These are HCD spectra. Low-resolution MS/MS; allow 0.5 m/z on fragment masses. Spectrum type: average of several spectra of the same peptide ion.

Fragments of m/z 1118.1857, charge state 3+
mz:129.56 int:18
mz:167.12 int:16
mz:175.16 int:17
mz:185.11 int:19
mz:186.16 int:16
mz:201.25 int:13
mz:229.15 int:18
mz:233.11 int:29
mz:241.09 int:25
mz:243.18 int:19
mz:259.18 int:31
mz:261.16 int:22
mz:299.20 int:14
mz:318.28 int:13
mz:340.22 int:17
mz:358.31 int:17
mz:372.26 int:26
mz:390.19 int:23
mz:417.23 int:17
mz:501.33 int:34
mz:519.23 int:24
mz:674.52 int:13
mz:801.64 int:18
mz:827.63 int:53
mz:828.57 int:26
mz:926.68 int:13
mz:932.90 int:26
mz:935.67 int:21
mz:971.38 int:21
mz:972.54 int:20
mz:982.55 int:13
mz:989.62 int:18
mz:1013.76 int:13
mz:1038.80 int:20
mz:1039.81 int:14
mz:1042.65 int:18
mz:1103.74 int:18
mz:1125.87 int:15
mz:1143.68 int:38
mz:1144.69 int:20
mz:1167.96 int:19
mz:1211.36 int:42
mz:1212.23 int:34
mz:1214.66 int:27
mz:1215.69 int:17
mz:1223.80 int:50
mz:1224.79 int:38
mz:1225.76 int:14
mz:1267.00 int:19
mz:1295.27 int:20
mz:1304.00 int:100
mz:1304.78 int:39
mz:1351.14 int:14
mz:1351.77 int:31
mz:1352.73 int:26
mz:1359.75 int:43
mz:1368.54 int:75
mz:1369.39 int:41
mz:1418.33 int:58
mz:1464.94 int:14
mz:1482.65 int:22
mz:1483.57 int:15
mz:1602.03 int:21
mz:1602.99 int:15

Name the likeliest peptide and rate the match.
1. EMEEVEGQSEEVIFDHLHATAFQYTSLGR	99%

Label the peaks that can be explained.
y1	175.16
a2	233.11
b2-H2O	243.18
b2	261.16
b3-H2O	372.26
b3	390.19
b4	519.23
y14^2+	801.64
y16^2+	932.90
y18^2+	1038.80
y9	1042.65
y10	1143.68
y10 M+1	1144.69
y20^2+	1167.96
y21^2+	1211.36
y11	1214.66
y11 M+1	1215.69
y23^2+	1304.00
y12	1351.77
y12 M+1	1352.73
y24^2+	1368.54
y13	1464.94
y26^2+	1482.65

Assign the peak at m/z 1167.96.
The peak at m/z 1167.96 comes from y20^2+, that is, the last 20 residues (EEVIFDHLHATAFQYTSLGR), charge 2+.